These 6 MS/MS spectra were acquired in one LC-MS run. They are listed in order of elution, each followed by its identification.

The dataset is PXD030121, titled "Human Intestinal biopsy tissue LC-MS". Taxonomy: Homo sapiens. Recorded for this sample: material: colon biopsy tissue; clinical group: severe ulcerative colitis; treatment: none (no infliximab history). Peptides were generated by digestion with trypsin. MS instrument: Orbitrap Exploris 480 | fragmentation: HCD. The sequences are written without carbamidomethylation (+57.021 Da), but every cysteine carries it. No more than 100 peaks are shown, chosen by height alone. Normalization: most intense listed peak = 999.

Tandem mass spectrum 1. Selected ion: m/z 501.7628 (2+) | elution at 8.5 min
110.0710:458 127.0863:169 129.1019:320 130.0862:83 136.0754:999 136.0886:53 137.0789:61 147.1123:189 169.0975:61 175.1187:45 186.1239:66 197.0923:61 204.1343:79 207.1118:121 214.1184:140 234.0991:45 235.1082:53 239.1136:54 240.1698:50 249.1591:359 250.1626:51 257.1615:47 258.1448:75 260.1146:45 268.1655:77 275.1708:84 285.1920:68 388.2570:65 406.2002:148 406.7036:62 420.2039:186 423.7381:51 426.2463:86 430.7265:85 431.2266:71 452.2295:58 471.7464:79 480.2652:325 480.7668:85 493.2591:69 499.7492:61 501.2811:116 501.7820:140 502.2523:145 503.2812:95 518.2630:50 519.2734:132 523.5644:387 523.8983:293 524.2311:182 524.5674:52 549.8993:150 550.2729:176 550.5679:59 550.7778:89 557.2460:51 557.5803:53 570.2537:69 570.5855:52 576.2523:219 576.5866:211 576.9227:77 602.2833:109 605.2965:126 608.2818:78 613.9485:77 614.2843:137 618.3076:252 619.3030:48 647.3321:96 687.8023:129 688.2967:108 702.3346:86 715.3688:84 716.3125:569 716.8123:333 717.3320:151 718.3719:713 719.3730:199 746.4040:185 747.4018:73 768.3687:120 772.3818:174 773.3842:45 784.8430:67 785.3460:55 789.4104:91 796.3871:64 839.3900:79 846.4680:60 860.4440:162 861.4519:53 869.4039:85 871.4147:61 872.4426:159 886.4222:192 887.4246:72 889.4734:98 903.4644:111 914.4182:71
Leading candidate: VNK[Carbamyl]DDIQK (prob. 90%)
Bond coverage: 6 of 7 | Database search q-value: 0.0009
Peak assignments:
m/z 129.1019: y1-H2O
m/z 130.0862: y1-NH3
m/z 147.1123: y1
m/z 186.1239: a2
m/z 197.0923: b2-NH3
m/z 214.1184: b2
m/z 257.1615: y2-H2O
m/z 258.1448: y2-NH3
m/z 275.1708: y2
m/z 388.2570: y3
m/z 452.2295: y7 2+
m/z 618.3076: y5
m/z 772.3818: y6-NH3
m/z 773.3842: y6-NH3 isotope
m/z 789.4104: y6
m/z 839.3900: b7-NH3
m/z 886.4222: y7-NH3
m/z 887.4246: y7-NH3 isotope

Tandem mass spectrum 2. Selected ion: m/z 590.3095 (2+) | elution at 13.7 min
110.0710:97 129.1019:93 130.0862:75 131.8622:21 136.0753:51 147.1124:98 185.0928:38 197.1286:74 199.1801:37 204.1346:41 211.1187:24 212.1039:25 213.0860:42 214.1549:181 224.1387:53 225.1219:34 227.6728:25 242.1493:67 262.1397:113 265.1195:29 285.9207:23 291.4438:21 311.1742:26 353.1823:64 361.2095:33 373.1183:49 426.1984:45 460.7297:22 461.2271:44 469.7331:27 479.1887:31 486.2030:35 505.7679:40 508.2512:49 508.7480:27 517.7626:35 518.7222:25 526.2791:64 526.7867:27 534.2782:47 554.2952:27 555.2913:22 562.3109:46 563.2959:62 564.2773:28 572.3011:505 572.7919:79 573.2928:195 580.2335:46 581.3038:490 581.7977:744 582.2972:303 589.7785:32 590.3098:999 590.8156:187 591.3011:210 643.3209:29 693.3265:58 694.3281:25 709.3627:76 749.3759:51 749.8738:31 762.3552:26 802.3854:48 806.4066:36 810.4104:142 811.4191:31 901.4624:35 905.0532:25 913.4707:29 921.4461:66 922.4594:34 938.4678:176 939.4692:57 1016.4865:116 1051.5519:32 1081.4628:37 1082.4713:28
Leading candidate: QLQTHPNVDK (prob. 99%)
Bond coverage: 9 of 9 | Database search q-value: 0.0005 | Protein's organism: Homo sapiens | Peptide ends: one end was not made by the enzyme
Peak assignments:
m/z 110.0710: imm. H
m/z 129.1019: y1-H2O
m/z 130.0862: y1-NH3
m/z 147.1124: y1
m/z 212.1039: int(PN)
m/z 214.1549: a2
m/z 224.1387: b2-H2O
m/z 225.1219: b2-NH3
m/z 242.1493: b2
m/z 262.1397: y2
m/z 353.1823: b6 2+
m/z 361.2095: y3
m/z 426.1984: int(PNVD)
m/z 460.7297: y8-H2O 2+
m/z 461.2271: y8-NH3 2+
m/z 469.7331: y8 2+
m/z 508.2512: b9-H2O 2+
m/z 508.7480: b9-H2O 2+ isotope
m/z 517.7626: y9-NH3 2+
m/z 526.2791: y9 2+
m/z 554.2952: y5-H2O
m/z 572.3011: y5
m/z 581.3038: precursor-H2O 2+
m/z 581.7977: precursor-NH3 2+
m/z 582.2972: precursor-NH3 2+ isotope
m/z 590.3098: precursor 2+
m/z 590.8156: precursor 2+ isotope
m/z 709.3627: y6
m/z 802.3854: b7-NH3
m/z 810.4104: y7
m/z 811.4191: y7 isotope
m/z 921.4461: y8-NH3
m/z 938.4678: y8
m/z 939.4692: y8 isotope
m/z 1016.4865: b9-NH3
m/z 1051.5519: y9

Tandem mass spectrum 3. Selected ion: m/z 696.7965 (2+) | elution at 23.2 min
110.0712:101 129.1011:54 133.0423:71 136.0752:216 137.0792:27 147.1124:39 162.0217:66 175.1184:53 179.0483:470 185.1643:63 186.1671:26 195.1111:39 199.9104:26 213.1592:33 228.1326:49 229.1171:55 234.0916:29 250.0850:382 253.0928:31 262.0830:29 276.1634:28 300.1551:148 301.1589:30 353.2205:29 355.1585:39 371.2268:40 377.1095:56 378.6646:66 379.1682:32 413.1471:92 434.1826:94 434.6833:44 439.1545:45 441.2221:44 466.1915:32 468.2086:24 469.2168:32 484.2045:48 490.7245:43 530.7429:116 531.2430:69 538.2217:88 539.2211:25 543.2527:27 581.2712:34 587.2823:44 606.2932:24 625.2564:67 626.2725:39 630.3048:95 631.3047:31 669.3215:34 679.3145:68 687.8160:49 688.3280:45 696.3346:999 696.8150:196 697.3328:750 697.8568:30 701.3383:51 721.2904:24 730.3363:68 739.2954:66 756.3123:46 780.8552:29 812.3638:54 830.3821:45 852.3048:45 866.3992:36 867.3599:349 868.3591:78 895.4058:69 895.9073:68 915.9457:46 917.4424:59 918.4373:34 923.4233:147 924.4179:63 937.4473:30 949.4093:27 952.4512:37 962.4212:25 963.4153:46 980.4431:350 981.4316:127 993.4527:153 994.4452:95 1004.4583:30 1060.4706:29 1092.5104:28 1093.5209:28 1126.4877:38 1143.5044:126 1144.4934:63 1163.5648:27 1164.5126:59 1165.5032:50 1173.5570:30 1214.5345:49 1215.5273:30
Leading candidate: DHADVSNQLYAC (prob. 99%)
Bond coverage: 9 of 11 | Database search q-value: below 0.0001 | Protein's organism: Homo sapiens | Peptide ends: one end was not made by the enzyme
Peak assignments:
m/z 110.0712: imm. H
m/z 133.0423: imm. C(cam)
m/z 136.0752: imm. Y
m/z 137.0792: imm. Y isotope
m/z 179.0483: y1
m/z 250.0850: y2
m/z 253.0928: b2
m/z 413.1471: y3
m/z 434.1826: b8 2+
m/z 434.6833: b8 2+ isotope
m/z 439.1545: b4
m/z 490.7245: b9 2+
m/z 538.2217: b5
m/z 539.2211: b5 isotope
m/z 625.2564: b6
m/z 721.2904: b7-H2O
m/z 739.2954: b7
m/z 867.3599: b8
m/z 868.3591: b8 isotope
m/z 952.4512: a9
m/z 962.4212: b9-H2O
m/z 963.4153: b9-NH3
m/z 980.4431: b9
m/z 1126.4877: b10-NH3
m/z 1143.5044: b10
m/z 1214.5345: b11
m/z 1215.5273: b11 isotope

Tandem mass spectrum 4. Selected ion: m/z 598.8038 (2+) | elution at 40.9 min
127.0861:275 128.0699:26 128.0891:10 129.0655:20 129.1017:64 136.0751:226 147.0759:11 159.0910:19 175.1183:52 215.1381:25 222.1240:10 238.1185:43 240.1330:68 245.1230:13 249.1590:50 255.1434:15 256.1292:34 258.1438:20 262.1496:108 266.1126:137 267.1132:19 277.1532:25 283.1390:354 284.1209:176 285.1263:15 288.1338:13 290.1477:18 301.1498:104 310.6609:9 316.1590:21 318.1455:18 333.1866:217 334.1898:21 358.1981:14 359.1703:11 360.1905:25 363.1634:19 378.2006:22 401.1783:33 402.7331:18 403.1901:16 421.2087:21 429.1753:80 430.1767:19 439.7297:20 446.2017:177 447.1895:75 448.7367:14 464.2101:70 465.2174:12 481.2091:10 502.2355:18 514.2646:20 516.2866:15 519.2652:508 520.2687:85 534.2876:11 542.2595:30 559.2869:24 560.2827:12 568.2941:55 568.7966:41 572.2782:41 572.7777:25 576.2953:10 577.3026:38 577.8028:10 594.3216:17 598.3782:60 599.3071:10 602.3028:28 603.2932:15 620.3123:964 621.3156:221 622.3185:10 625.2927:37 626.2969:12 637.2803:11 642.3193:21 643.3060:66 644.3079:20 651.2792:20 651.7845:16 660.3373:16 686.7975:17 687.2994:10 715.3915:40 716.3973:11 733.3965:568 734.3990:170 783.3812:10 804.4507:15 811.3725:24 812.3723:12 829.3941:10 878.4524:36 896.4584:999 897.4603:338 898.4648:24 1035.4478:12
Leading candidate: EK[Carbamyl]YLTWASR (prob. 90%)
Bond coverage: 8 of 8
Peak assignments:
m/z 136.0751: imm. Y
m/z 159.0910: imm. W
m/z 175.1183: y1
m/z 215.1381: int(LT)
m/z 245.1230: y2-NH3
m/z 249.1590: int(YL-CO)
m/z 262.1496: y2
m/z 277.1532: int(YL)
m/z 283.1390: b2-H2O
m/z 284.1209: b2-NH3
m/z 285.1263: b2-NH3 isotope
m/z 288.1338: int(TW)
m/z 301.1498: b2
m/z 310.6609: y5 2+
m/z 316.1590: y3-NH3
m/z 333.1866: y3
m/z 334.1898: y3 isotope
m/z 358.1981: y6-H2O 2+
m/z 359.1703: int(TWA)
m/z 360.1905: int(YLT-H2O)
m/z 378.2006: int(YLT)
m/z 439.7297: y7-H2O 2+
m/z 446.2017: b3-H2O
m/z 447.1895: b3-NH3
m/z 448.7367: y7 2+
m/z 464.2101: b3
m/z 465.2174: b3 isotope
m/z 502.2355: y4-NH3
m/z 519.2652: y4
m/z 520.2687: y4 isotope
m/z 534.2876: y8 2+
m/z 559.2869: b4-H2O
m/z 602.3028: y5-H2O
m/z 620.3123: y5
m/z 621.3156: y5 isotope
m/z 622.3185: y5 2nd isotope
m/z 660.3373: b5-H2O
m/z 715.3915: y6-H2O
m/z 716.3973: y6-H2O isotope
m/z 733.3965: y6
m/z 734.3990: y6 isotope
m/z 878.4524: y7-H2O
m/z 896.4584: y7
m/z 897.4603: y7 isotope
m/z 898.4648: y7 2nd isotope

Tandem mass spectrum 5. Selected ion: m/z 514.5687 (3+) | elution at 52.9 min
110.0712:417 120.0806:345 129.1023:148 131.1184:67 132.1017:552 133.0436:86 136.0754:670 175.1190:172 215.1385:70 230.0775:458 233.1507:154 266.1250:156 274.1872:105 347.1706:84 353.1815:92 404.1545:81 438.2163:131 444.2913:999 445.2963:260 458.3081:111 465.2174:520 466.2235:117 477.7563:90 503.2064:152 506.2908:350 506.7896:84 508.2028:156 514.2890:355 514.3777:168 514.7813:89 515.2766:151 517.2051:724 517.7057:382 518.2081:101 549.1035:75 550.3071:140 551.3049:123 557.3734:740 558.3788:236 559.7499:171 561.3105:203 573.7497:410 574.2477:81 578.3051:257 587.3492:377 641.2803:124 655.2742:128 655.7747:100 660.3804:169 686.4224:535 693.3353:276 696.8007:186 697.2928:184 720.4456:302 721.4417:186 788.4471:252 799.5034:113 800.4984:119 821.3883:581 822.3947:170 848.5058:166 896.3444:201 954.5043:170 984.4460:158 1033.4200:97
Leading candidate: CKDDEFTHLYTL (prob. 99%)
Bond coverage: 6 of 11 | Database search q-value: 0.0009 | Protein's organism: Homo sapiens | Peptide ends: one end was not made by the enzyme
Peak assignments:
m/z 110.0712: imm. H
m/z 120.0806: imm. F
m/z 132.1017: y1
m/z 133.0436: a1
m/z 136.0754: imm. Y
m/z 215.1385: y2-H2O
m/z 233.1507: y2
m/z 404.1545: b3
m/z 508.2028: b8-H2O 2+
m/z 517.2051: b8 2+
m/z 517.7057: b8 2+ isotope
m/z 518.2081: b8 2+ 2nd isotope
m/z 573.7497: b9 2+
m/z 574.2477: b9 2+ isotope
m/z 655.2742: b10 2+
m/z 655.7747: b10 2+ isotope
m/z 696.8007: b11-H2O 2+
m/z 697.2928: b11-NH3 2+
m/z 896.3444: b7
m/z 1033.4200: b8

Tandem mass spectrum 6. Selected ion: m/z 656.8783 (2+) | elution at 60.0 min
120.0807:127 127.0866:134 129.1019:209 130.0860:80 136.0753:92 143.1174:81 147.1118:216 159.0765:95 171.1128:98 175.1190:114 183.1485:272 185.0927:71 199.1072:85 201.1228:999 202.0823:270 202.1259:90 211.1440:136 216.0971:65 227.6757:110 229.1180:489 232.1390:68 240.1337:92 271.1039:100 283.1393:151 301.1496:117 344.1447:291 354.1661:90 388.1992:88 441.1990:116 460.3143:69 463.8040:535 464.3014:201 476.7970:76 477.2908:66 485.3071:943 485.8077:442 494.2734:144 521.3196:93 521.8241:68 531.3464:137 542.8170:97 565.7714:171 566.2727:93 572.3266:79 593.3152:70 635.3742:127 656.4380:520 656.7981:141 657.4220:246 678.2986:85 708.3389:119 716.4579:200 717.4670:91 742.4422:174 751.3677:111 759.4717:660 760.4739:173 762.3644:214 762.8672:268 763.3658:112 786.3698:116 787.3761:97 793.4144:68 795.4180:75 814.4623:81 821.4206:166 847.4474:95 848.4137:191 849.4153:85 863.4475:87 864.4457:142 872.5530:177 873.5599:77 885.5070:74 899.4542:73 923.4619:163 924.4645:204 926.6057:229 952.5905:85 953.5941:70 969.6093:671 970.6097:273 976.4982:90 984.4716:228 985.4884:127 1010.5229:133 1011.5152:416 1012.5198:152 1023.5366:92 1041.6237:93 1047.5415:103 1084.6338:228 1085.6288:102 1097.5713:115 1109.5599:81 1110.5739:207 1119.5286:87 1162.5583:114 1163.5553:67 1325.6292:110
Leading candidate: DLDPIGK[Carbamyl]ATLVK (prob. 90%)
Bond coverage: 7 of 11 | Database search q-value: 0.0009 | Protein's organism: Homo sapiens
Peak assignments:
m/z 129.1019: y1-H2O
m/z 130.0860: y1-NH3
m/z 147.1118: y1
m/z 201.1228: a2
m/z 202.1259: a2 isotope
m/z 229.1180: b2
m/z 344.1447: b3
m/z 441.1990: b4
m/z 460.3143: y4
m/z 476.7970: y9-NH3 2+
m/z 485.3071: y9 2+
m/z 485.8077: y9 2+ isotope
m/z 531.3464: y5
m/z 542.8170: y10 2+
m/z 742.4422: y7-NH3
m/z 759.4717: y7
m/z 760.4739: y7 isotope
m/z 872.5530: y8
m/z 873.5599: y8 isotope
m/z 952.5905: y9-NH3
m/z 953.5941: y9-NH3 isotope
m/z 969.6093: y9
m/z 970.6097: y9 isotope
m/z 1084.6338: y10
m/z 1085.6288: y10 isotope